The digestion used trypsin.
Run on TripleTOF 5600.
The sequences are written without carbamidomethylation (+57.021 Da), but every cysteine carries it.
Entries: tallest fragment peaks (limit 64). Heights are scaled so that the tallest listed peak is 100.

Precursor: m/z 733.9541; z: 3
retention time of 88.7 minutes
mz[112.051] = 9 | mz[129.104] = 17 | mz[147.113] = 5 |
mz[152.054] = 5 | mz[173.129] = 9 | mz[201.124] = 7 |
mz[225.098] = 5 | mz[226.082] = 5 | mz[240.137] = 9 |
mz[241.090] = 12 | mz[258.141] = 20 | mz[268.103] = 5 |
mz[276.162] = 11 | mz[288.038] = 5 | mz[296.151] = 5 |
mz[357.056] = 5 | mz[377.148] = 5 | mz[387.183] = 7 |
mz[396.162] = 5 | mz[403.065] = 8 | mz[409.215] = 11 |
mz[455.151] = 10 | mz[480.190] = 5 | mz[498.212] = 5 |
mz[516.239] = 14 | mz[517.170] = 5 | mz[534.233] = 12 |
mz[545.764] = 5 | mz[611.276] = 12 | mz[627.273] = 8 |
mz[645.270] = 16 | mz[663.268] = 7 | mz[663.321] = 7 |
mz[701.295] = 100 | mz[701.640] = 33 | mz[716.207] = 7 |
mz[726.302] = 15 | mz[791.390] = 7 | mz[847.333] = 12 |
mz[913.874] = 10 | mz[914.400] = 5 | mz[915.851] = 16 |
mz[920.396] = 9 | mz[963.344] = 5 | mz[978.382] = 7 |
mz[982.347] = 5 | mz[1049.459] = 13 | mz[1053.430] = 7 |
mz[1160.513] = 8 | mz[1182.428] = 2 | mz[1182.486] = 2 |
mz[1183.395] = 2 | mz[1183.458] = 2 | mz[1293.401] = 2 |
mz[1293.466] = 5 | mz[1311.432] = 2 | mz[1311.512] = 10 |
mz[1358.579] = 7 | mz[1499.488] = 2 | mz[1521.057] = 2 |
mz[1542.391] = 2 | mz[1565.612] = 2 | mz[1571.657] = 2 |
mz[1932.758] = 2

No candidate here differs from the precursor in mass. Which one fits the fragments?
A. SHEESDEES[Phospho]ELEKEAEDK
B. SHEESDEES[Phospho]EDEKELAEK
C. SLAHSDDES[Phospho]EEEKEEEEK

(C)

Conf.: 0.99
Interpreted peaks: 147.11 -> y1; 534.23 -> y4; 791.39 -> y6; 1049.46 -> y8; 201.12 -> b2; 409.22 -> b4; 611.28 -> b6; 726.30 -> b7; 258.14 -> y2-H2O; 387.18 -> y3-H2O; 516.24 -> y4-H2O; 645.27 -> y5-H2O; 1160.51 -> y9-H2O; 847.33 -> y14-H3PO4^2+; 915.85 -> y15-H3PO4^2+; 1053.43 -> b10-H3PO4; 1311.51 -> b12-H3PO4; 913.87 -> b16-H3PO4^2+; 978.38 -> b17-H3PO4^2+; 173.13 -> a2; 701.30 -> parent-H3PO4^3+; 225.10 -> internal HS; 455.15 -> internal HSDD